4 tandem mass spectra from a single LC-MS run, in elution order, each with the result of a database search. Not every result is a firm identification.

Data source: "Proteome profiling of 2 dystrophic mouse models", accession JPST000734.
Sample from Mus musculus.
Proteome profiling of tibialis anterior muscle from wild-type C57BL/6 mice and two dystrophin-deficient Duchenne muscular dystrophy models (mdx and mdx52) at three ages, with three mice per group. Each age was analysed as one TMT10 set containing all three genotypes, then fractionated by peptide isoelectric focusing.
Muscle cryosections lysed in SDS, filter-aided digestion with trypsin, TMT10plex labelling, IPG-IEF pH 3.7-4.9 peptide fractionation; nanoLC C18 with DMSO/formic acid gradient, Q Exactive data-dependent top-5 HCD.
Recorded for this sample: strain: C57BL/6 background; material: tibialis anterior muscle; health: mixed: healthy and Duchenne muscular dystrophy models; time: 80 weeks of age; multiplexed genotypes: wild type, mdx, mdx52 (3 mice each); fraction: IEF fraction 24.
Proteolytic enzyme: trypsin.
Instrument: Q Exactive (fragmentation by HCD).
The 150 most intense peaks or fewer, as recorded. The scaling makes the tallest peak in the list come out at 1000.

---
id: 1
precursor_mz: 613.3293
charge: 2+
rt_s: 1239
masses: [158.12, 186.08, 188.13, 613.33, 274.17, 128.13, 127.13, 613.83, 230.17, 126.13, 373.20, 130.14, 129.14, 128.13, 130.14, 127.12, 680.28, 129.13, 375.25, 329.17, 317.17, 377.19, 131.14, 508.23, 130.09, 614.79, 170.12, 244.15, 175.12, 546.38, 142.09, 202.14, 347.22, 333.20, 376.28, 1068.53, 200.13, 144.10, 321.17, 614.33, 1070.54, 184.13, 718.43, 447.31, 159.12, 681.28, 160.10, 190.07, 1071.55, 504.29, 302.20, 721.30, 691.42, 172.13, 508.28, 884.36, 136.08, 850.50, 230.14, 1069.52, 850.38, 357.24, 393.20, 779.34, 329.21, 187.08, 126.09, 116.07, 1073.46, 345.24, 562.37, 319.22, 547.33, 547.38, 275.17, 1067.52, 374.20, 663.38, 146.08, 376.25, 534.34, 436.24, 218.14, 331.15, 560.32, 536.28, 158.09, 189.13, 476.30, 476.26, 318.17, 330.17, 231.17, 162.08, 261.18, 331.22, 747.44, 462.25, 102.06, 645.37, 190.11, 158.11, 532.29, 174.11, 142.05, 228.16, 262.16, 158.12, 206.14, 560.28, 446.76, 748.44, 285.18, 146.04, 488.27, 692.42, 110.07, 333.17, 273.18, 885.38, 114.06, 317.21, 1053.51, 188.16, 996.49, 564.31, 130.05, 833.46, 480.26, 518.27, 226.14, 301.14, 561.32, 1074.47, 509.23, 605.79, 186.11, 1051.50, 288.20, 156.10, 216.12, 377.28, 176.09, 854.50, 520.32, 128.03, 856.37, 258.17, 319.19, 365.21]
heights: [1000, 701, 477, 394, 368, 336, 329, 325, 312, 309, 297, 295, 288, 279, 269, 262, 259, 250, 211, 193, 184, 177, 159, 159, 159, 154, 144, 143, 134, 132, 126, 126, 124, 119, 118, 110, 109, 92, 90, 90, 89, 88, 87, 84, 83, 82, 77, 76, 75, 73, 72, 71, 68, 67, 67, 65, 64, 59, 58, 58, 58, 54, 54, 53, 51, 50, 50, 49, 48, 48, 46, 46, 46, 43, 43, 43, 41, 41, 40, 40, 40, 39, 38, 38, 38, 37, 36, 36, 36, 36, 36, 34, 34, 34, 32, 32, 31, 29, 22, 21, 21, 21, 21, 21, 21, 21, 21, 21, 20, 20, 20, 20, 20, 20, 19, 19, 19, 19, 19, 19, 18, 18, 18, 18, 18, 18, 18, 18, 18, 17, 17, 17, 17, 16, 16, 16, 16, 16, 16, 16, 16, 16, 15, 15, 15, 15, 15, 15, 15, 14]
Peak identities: reporter (126.13), reporter (127.12), reporter (127.13), reporter (128.13), reporter (128.13), reporter (129.13), reporter (129.14), reporter (130.14), reporter (130.14), reporter (131.14), intact tag (230.17), intact tag M+1 (231.17), a1 (365.21), y1 (376.28), y1 M+1 (377.28), b1 (393.20), y2 (447.31), b2 (508.23), b2 M+1 (509.23), y3 (546.38), y3 M+1 (547.38), p 2+ (613.33), p 2+ M+1 (613.83), p 2+ M+2 (614.33), b4 (680.28), b4 M+1 (681.28), y5 (718.43), b5 (779.34), y6 (833.46), b6 (850.38)
Best match: (+229.16)-M(+31.99)DGDVAK(+229.16)
ID confidence: tentative
Close rivals: -
Measured neutral mass: 1224.644 Da

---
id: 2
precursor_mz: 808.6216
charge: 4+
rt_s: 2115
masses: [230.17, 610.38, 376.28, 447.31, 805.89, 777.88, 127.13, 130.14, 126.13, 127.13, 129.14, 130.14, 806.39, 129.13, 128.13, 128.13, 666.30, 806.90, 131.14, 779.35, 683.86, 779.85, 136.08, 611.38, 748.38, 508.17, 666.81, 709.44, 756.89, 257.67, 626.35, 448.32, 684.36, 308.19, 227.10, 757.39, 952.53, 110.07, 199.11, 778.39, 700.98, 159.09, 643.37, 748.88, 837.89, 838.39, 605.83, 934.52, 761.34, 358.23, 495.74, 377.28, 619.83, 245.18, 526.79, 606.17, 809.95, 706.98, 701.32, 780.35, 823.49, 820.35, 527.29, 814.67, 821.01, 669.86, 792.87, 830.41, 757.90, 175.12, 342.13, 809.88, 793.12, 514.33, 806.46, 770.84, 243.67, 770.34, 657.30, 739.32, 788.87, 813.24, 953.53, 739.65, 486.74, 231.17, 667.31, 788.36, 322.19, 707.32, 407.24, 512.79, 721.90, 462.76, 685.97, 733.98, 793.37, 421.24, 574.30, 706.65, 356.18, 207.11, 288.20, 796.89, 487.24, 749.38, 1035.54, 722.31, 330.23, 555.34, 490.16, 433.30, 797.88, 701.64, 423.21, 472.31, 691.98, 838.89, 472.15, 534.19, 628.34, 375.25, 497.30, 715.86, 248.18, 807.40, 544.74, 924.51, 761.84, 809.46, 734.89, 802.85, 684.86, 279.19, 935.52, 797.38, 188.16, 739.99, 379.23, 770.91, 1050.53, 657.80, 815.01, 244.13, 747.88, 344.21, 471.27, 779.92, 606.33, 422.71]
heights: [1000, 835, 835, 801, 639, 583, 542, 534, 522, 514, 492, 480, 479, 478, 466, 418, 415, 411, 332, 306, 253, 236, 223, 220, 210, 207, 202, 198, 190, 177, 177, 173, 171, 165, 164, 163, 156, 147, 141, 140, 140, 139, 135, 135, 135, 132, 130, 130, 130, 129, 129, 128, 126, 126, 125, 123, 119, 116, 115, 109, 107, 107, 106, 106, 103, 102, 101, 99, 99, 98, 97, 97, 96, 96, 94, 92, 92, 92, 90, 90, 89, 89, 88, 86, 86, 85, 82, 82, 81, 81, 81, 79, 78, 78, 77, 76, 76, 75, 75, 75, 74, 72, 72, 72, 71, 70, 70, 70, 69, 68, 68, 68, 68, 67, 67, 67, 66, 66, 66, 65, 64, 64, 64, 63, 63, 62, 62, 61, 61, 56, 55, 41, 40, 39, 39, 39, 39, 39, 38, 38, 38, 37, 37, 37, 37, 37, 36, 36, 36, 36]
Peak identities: reporter (126.13), reporter (127.13), reporter (127.13), reporter (128.13), reporter (128.13), reporter (129.13), reporter (129.14), reporter (130.14), reporter (130.14), reporter (131.14), imm. Y (136.08), imm. W (159.09), intact tag (230.17), intact tag M+1 (231.17), b2 2+ (257.67), b3 2+ (322.19), a1 (330.23), internal EDP (342.13), b1 (358.23), y1 (376.28), y1 M+1 (377.28), b5 2+ (421.24), y2 (447.31), y2 M+1 (448.32), y6-H2O 2+ (486.74), y6-H2O 2+ M+1 (487.24), y6 2+ (495.74), b2-NH3 (497.30), b2 (514.33), y7-NH3 2+ (544.74), y3 (610.38), y3 M+1 (611.38), b3-NH3 (626.35), b3 (643.37), y9-H2O 2+ (657.30), y9-H2O 2+ M+1 (657.80), y9 2+ (666.30), y9 2+ M+1 (666.81), y9 2+ M+2 (667.31), y4 (709.44), b9 2+ (715.86), y10-NH3 2+ (722.31), y11-H2O 2+ (770.34), y11-H2O 2+ M+1 (770.84), y11 2+ (779.35), y11 2+ M+1 (779.85), y11 2+ M+2 (780.35), y5-NH3 (806.46), y5 (823.49), b11 2+ (837.89), b11 2+ M+1 (838.39), b11 2+ M+2 (838.89), b6-CH4SO (924.51)
Best match: (+229.16)-QREPTM(+15.99)QWQEDPEPEDENVYAK(+229.16) + a calcium ion in place of two protons (+37.947 Da) (site open)
ID confidence: leaning
Close rivals: (+229.16)-QREPTMQW(+15.99)QEDPEPEDENVYAK(+229.16) plus a calcium ion in place of two protons (+37.947 Da), site not determined (doubtful)
Positional isomers that this scan does not fully resolve.
Protein match: NADH dehydrogenase [ubiquinone] 1 beta subcomplex subunit 11, mitochondrial (Ndufb11, O09111) | Organism: Mus musculus | Measured neutral mass: 3230.457 Da

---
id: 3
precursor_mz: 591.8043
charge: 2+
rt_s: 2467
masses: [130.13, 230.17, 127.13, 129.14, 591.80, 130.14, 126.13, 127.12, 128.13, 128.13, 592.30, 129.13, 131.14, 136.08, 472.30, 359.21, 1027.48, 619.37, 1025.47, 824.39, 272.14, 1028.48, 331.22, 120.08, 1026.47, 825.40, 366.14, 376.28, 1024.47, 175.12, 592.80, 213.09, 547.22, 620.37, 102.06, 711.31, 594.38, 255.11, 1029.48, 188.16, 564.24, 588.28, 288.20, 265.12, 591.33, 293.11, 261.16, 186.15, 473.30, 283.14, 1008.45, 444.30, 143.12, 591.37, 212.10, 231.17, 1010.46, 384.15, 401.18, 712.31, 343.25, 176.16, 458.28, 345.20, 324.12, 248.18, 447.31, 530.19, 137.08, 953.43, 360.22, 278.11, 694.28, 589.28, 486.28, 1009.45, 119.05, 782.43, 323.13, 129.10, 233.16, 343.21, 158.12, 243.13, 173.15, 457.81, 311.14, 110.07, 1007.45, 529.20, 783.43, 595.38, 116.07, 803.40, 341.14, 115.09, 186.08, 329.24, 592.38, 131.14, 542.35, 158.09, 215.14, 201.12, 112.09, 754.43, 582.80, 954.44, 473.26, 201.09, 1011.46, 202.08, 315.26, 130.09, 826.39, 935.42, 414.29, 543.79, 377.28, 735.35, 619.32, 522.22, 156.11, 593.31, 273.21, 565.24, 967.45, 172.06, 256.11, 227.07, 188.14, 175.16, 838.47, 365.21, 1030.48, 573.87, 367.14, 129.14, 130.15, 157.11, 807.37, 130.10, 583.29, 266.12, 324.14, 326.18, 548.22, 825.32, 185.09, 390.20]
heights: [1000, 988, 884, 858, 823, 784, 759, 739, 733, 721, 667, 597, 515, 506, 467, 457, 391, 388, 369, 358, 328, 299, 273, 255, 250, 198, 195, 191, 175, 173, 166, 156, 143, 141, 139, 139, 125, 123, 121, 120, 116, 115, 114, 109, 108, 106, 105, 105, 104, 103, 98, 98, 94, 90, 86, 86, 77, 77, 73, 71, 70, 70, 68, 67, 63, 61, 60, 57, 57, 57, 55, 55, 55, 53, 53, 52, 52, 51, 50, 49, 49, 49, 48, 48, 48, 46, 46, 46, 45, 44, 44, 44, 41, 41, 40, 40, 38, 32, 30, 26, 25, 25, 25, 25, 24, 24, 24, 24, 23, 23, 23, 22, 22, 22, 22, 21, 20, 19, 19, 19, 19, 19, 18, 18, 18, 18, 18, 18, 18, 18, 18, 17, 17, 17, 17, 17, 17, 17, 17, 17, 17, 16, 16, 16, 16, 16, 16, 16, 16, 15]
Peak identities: imm. E (102.06), imm. R-NH3 (112.09), imm. F (120.08), reporter (126.13), reporter (127.12), reporter (127.13), reporter (128.13), reporter (128.13), reporter (129.13), reporter (129.14), reporter (129.14), reporter (130.13), reporter (130.14), reporter (130.15), reporter (131.14), reporter (131.14), imm. Y (136.08), imm. Y M+1 (137.08), y1-H2O (157.11), y1-NH3 (158.09), y1 (175.12), internal ED(-18.01) (227.07), intact tag (230.17), intact tag M+1 (231.17), internal LF-CO (233.16), y2-NH3 (255.11), y2-NH3 M+1 (256.11), internal LF (261.16), internal YE-CO (265.12), internal YE-CO M+1 (266.12), y2 (272.14), internal FY-CO (283.14), internal YE (293.11), internal FY (311.14), a1 (331.22), b1 (359.21), b1 M+1 (360.22), y3-NH3 (384.15), y3 (401.18), a2 (444.30), b2 (472.30), b2 M+1 (473.30), y4-NH3 (547.22), y4-NH3 M+1 (548.22), y4 (564.24), y4 M+1 (565.24), p-H2O 2+ (582.80), p 2+ (591.80), p 2+ M+1 (592.30), p 2+ M+2 (592.80), p 2+ M+3 (593.31), b3 (619.37), b3 M+1 (620.37), y5-NH3 (694.28), y5 (711.31), y5 M+1 (712.31), a4 (754.43), b4 (782.43), b4 M+1 (783.43), y6-NH3 (807.37), y6 (824.39), y6 M+1 (825.40), y6 M+2 (826.39)
Best match: (+229.16)-ELFYED(-18.01)R
ID confidence: fairly confident
Close rivals: -
Matched intensity: 74% | Cleavages seen: 6 of 6 | Protein match: Four and a half LIM domains protein 3 (Fhl3, Q9R059) | Organism: Mus musculus | Measured neutral mass: 1181.594 Da

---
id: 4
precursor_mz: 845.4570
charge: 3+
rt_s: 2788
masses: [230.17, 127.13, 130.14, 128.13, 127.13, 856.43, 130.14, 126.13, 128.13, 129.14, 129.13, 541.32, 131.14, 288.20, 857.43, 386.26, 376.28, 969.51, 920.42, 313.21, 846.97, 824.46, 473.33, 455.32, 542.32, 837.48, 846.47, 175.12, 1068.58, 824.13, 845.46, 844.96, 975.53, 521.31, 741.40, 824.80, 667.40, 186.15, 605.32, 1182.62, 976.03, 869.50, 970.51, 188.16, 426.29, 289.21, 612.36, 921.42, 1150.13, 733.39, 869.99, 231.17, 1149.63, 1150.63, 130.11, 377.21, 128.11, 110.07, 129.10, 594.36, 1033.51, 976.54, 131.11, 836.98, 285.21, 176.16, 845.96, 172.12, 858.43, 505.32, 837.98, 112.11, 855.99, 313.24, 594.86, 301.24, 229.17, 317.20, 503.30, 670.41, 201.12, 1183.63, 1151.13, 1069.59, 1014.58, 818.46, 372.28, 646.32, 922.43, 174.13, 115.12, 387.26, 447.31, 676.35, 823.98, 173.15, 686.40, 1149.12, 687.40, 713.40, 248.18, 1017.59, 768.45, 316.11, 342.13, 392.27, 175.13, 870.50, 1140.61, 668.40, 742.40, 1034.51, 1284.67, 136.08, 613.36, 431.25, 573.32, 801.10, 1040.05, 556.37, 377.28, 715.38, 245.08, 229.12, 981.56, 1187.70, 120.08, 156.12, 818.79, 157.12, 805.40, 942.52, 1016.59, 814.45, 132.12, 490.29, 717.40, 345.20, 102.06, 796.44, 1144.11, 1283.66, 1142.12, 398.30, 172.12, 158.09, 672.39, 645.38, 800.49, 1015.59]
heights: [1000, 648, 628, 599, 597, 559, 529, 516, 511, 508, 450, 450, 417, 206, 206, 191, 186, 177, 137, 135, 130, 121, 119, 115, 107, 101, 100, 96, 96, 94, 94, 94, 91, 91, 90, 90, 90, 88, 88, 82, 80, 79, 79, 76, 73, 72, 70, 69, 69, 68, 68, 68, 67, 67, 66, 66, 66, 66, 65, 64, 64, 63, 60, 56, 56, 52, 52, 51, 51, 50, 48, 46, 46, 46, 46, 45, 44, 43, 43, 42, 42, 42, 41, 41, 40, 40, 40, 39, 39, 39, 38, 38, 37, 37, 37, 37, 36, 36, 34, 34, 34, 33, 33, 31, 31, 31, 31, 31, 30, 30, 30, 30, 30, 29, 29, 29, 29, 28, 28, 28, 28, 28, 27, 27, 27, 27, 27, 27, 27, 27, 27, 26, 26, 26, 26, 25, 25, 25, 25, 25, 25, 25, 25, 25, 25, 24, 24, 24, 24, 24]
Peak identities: imm. E (102.06), reporter (126.13), reporter (127.13), reporter (127.13), reporter (128.13), reporter (128.13), reporter (129.13), reporter (129.14), reporter (130.14), reporter (130.14), reporter (131.14), intact tag (230.17), intact tag M+1 (231.17), y1 (376.28), b1 (377.21), y1 M+1 (377.28), b2-CH4SO (426.29), b2 (490.29), y2 (505.32), b3-CH4SO (541.32), b3-CH4SO M+1 (542.32), y6 2+ (594.36), y6 2+ M+1 (594.86), b3 (605.32), b4-CH4SO (612.36), b4-CH4SO M+1 (613.36), b4 (676.35), y4-H2O (715.38), y4 (733.39), b5-CH4SO (741.40), b5-CH4SO M+1 (742.40), b5 (805.40), p-CH4SO 3+ (824.13), p-CH4SO 3+ M+1 (824.46), p-CH4SO 3+ M+2 (824.80), p 3+ (845.46), b6-CH4SO (856.43), b6-CH4SO M+1 (857.43), b6-CH4SO M+2 (858.43), b6 (920.42), b6 M+1 (921.42), b6 M+2 (922.43), b7-CH4SO (969.51), b7-CH4SO M+1 (970.51), b7 (1033.51), b7 M+1 (1034.51), b8-CH4SO (1068.58), b8-CH4SO M+1 (1069.59), b9-CH4SO (1182.62), b9-CH4SO M+1 (1183.63), y6 (1187.70), b10-CH4SO (1283.66), b10-CH4SO M+1 (1284.67)
Best match: (+229.16)-M(+15.99)LDAEDIVNTPK(+229.16)P(+15.99)DEK(+229.16)
ID confidence: doubtful
Close rivals: -
Measured neutral mass: 2533.349 Da